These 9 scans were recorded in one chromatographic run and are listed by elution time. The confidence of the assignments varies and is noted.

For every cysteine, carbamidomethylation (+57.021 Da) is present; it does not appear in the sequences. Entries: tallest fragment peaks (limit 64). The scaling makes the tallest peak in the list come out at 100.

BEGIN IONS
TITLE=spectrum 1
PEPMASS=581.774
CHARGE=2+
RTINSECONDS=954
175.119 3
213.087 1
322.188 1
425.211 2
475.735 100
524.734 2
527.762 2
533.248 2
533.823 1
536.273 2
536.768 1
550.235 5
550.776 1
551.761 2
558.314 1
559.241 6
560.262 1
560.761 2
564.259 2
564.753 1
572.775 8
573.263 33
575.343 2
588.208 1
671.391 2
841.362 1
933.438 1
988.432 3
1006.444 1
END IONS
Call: PDTCNPRFR
P(correct): 0.99
Fragment ions: 175.119 -> y1; 213.087 -> b2; 322.188 -> y2; 425.211 -> y6^2+; 475.735 -> y7^2+; 524.734 -> y8-NH3^2+; 533.248 -> y8^2+; 558.314 -> y4-NH3; 572.775 -> prec-H2O^2+; 573.263 -> prec-NH3^2+; 575.343 -> y4; 588.208 -> b5; 841.362 -> b7; 933.438 -> y7-NH3; 988.432 -> b8

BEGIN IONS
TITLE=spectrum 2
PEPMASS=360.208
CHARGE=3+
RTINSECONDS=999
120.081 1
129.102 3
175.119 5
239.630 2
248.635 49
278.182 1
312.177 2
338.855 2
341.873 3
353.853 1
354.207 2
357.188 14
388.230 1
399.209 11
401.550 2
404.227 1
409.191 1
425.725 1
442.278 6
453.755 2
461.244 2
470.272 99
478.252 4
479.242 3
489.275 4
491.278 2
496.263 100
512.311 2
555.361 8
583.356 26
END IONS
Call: RAELIPSHR
P(correct): 0.99
Fragment ions: 175.119 -> y1; 239.630 -> y4-H2O^2+; 248.635 -> y4^2+; 312.177 -> y2; 354.207 -> prec-H2O^3+; 357.188 -> b3; 399.209 -> y3; 442.278 -> a4; 470.272 -> b4; 478.252 -> y4-H2O; 496.263 -> y4; 555.361 -> a5; 583.356 -> b5

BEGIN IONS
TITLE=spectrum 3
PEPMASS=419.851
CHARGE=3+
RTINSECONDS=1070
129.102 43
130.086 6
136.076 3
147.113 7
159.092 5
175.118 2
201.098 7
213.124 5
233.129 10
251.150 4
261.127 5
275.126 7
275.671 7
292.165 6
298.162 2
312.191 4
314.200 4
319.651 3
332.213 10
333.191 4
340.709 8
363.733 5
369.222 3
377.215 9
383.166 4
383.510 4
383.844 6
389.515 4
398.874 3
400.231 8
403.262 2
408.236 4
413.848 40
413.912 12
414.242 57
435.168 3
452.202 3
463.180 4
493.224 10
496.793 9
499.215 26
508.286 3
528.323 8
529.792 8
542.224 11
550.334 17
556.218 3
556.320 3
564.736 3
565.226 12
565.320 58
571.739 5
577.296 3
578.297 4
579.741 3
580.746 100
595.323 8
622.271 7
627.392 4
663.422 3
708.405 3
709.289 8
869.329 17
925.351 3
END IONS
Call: PYKCSECWK
P(correct): 0.99
Fragment ions: 129.102 -> y1-H2O; 130.086 -> y1-NH3; 136.076 -> immonium Y; 147.113 -> y1; 159.092 -> immonium W; 233.129 -> a2; 261.127 -> b2; 275.126 -> b4^2+; 292.165 -> int YK; 333.191 -> y2; 383.166 -> b6^2+; 413.848 -> prec-H2O^3+; 435.168 -> y6^2+; 463.180 -> b7^2+; 493.224 -> y3; 499.215 -> y7^2+; 556.218 -> b8^2+; 571.739 -> y8-H2O^2+; 580.746 -> y8^2+; 622.271 -> y4; 709.289 -> y5; 869.329 -> y6; 925.351 -> b7

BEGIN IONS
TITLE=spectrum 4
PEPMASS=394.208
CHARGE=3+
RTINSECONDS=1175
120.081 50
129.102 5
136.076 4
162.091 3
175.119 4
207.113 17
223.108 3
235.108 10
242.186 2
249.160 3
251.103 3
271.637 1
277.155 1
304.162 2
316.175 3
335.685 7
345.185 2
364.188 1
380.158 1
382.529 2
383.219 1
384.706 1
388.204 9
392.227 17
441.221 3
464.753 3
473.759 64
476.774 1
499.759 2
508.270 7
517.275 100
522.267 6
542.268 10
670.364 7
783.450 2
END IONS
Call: FSYLKTHER
P(correct): 0.99
Fragment ions: 120.081 -> immonium F; 136.076 -> immonium Y; 175.119 -> y1; 207.113 -> a2; 223.108 -> int SY-CO; 235.108 -> b2; 242.186 -> int LK; 249.160 -> int YL-CO; 251.103 -> int SY; 271.637 -> y4^2+; 277.155 -> int YL; 304.162 -> y2; 316.175 -> y7^3+; 335.685 -> y5^2+; 345.185 -> y8^3+; 364.188 -> int SYL; 380.158 -> b3-H2O; 383.219 -> y6-H2O^2+; 388.204 -> prec-H2O^3+; 392.227 -> y6^2+; 441.221 -> y3; 464.753 -> y7-H2O^2+; 473.759 -> y7^2+; 508.270 -> y8-H2O^2+; 517.275 -> y8^2+; 542.268 -> y4; 670.364 -> y5; 783.450 -> y6

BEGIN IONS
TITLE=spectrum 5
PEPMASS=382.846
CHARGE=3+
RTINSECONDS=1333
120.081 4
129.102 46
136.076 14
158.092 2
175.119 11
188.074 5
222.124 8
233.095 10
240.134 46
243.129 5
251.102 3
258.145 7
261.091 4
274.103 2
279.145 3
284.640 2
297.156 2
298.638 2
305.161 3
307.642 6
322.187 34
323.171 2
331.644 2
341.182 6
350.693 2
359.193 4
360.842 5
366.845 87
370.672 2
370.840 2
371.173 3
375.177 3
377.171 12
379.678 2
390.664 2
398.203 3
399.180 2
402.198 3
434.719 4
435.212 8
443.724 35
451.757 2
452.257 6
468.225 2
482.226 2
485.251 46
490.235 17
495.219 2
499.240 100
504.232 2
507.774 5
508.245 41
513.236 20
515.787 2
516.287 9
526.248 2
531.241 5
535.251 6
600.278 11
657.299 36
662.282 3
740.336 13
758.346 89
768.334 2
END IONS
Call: MEKTGDYFR
P(correct): 0.99
Fragment ions: 120.081 -> immonium F; 136.076 -> immonium Y; 158.092 -> y1-NH3; 175.119 -> y1; 233.095 -> a2; 240.134 -> int EK-H2O; 243.129 -> y3^2+; 258.145 -> int EK; 261.091 -> b2; 274.103 -> int TGD; 305.161 -> y2-NH3; 322.187 -> y2; 331.644 -> b6^2+; 341.182 -> int EKT-H2O; 359.193 -> int EKT; 370.672 -> y6-H2O^2+; 371.173 -> b3-H2O; 377.171 -> prec-NH3^3+; 379.678 -> y6^2+; 402.198 -> int KTGD; 434.719 -> y7-H2O^2+; 435.212 -> y7-NH3^2+; 443.724 -> y7^2+; 468.225 -> y3-NH3; 485.251 -> y3; 490.235 -> b4; 499.240 -> y8-H2O^2+; 508.245 -> y8^2+; 600.278 -> y4; 657.299 -> y5; 662.282 -> b6; 740.336 -> y6-H2O; 758.346 -> y6

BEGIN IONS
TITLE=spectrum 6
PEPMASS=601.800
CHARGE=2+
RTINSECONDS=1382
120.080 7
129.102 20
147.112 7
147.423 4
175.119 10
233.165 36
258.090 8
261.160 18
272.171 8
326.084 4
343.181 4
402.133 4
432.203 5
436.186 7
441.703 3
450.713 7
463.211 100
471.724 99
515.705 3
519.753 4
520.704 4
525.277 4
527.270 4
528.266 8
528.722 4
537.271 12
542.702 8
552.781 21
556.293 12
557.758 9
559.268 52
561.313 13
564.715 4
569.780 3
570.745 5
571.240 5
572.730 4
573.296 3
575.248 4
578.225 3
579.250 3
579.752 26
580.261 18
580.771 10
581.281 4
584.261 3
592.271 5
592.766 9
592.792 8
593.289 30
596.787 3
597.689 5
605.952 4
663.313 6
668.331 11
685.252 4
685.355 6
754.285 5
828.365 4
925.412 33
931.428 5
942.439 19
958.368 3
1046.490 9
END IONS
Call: FLPCPRCPR
P(correct): 0.99
Fragment ions: 120.080 -> immonium F; 175.119 -> y1; 233.165 -> a2; 258.090 -> int PC; 261.160 -> b2; 272.171 -> y2; 343.181 -> y5^2+; 432.203 -> y3; 463.211 -> y7-NH3^2+; 471.724 -> y7^2+; 519.753 -> y8-NH3^2+; 528.266 -> y8^2+; 592.792 -> prec-H2O^2+; 593.289 -> prec-NH3^2+; 668.331 -> y5-NH3; 685.355 -> y5; 828.365 -> y6-NH3; 925.412 -> y7-NH3; 931.428 -> b7; 942.439 -> y7

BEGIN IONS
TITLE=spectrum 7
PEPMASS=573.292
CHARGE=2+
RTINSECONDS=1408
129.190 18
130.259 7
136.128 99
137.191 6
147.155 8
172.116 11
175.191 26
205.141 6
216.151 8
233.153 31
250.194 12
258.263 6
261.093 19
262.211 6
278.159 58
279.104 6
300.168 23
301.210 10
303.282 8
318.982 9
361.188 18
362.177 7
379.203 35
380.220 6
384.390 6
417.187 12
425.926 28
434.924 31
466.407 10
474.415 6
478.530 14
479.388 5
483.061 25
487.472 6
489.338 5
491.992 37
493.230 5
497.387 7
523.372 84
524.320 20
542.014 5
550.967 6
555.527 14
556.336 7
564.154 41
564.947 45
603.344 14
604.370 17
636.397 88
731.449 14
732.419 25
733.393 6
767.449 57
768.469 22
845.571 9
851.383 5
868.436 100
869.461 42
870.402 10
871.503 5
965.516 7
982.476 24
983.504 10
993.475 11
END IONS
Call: YNTMLGYKR
P(correct): 0.60
Other contenders: anything else (0.40)
Fragment ions: no assignments

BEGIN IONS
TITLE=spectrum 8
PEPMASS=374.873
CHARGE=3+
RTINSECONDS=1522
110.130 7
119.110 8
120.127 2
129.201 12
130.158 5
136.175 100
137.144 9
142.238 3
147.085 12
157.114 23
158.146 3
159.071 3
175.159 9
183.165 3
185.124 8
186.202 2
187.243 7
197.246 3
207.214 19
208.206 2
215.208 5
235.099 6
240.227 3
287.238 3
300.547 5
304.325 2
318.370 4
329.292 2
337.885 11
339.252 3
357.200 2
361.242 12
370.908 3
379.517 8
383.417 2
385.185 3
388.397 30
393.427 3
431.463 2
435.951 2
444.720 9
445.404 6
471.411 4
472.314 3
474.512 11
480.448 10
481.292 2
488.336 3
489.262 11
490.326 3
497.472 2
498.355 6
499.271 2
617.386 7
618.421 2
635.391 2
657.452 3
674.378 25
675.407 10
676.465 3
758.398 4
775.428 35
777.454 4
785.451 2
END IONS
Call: YALTGQKWR
P(correct): 0.85
Other contenders: anything else (0.15)
Fragment ions: 674.378 -> y5; 758.398 -> y6-NH3; 775.428 -> y6

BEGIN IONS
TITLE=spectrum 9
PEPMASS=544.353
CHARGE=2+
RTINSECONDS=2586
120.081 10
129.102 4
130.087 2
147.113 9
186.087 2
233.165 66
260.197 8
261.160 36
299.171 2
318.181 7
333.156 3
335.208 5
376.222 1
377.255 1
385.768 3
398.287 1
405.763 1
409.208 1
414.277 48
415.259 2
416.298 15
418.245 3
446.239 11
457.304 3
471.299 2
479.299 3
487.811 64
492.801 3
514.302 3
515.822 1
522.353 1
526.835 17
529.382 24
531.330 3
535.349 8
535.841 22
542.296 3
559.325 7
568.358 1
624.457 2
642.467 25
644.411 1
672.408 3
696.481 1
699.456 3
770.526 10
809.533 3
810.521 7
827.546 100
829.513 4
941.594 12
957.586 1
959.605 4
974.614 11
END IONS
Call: LFGQLLRLK
P(correct): 0.99
Fragment ions: 120.081 -> immonium F; 129.102 -> y1-H2O; 130.087 -> y1-NH3; 147.113 -> y1; 186.087 -> int GQ; 233.165 -> a2; 260.197 -> y2; 261.160 -> b2; 299.171 -> int GQL; 318.181 -> b3; 333.156 -> int FGQ; 377.255 -> y6-NH3^2+; 385.768 -> y6^2+; 398.287 -> y3-H2O; 405.763 -> y7-NH3^2+; 414.277 -> y7^2+; 416.298 -> y3; 418.245 -> a4; 446.239 -> b4; 471.299 -> b8^2+; 479.299 -> y8-NH3^2+; 487.811 -> y8^2+; 529.382 -> y4; 531.330 -> a5; 535.349 -> prec-H2O^2+; 535.841 -> prec-NH3^2+; 542.296 -> b5-NH3; 559.325 -> b5; 642.467 -> y5; 644.411 -> a6; 672.408 -> b6; 770.526 -> y6; 810.521 -> y7-NH3; 827.546 -> y7; 941.594 -> b8; 957.586 -> y8-NH3; 974.614 -> y8

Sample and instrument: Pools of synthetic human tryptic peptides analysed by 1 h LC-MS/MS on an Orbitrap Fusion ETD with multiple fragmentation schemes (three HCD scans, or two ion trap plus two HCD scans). The sample: run type: standard. Peptide fragmentation: HCD. These are synthetic peptides, not a digest.